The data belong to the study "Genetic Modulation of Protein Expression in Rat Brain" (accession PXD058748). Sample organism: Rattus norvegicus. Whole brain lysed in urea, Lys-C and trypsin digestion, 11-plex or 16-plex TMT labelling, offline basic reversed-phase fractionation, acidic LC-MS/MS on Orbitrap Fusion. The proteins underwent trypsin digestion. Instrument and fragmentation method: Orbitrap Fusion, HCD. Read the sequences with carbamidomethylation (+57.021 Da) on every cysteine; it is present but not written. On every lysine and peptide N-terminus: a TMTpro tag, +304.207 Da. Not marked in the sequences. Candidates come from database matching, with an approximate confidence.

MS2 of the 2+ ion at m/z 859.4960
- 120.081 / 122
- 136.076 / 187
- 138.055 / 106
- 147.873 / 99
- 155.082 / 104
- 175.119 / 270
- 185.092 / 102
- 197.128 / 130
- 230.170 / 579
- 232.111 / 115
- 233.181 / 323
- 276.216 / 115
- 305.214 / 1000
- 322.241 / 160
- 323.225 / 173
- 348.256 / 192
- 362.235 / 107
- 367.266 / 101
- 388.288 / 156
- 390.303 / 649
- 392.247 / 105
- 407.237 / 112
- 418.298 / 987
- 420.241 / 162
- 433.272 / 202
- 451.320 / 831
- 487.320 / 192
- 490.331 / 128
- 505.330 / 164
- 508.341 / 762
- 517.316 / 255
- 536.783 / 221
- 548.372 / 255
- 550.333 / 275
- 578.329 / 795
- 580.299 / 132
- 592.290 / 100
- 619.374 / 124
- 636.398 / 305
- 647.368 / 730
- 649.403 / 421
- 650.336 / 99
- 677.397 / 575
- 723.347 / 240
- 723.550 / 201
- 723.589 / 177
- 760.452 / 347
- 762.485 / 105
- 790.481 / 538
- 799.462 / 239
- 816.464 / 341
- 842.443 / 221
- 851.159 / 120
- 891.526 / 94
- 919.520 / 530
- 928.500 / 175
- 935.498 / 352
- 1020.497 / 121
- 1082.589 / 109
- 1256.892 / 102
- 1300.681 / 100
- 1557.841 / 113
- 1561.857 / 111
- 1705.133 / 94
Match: LCVLEYQGK
Match confidence: 99%
Other contenders: -
Modifications: only the fixed ones; Molecular formula: C65[13C]14H130N14[15N]4O21S; Monoisotopic mass: 1716.9730 Da; Precursor error: +2.6 ppm; Matched intensity: 52%; Backbone bonds with an ion: 8 of 8; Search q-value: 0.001; Taxon: Rattus norvegicus
Peak identities: Y immonium (136.076), tag ion (305.214), a1 (390.303), b1 (418.298), y1 (451.320), y2-H2O (490.331), y2 (508.341), a2 (550.333), b2 (578.329), y3-NH3 (619.374), y3 (636.398), a3 (649.403), b3 (677.397), a4 (762.485), b4 (790.481), y4 (799.462), a5 (891.526), b5 (919.520), y5 (928.500), b6 (1082.589), y8 (1300.681)